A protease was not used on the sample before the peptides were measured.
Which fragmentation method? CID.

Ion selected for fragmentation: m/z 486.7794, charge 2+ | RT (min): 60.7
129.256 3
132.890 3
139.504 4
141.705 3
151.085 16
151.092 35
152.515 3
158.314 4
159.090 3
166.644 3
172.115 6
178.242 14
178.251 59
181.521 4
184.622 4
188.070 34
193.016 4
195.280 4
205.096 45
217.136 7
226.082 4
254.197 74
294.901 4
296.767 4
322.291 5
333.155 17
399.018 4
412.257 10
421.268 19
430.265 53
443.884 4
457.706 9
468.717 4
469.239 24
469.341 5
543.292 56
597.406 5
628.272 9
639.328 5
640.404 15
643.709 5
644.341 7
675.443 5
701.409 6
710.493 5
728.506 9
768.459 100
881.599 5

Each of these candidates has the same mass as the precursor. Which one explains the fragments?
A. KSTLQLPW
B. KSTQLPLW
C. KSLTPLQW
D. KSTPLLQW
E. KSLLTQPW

C, peptide KSLTPLQW. The b and y ions that match come to 4 for A, 2 for B, 7 for C, 4 for D and 3 for E.

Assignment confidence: secure
Annotation:
* 159.090 = Imm-W
* 205.096 = y1
* 333.155 = y2
* 412.257 = b4-H2O
* 430.265 = b4
* 543.292 = y4
* 640.404 = b6
* 644.341 = y5
* 768.459 = b7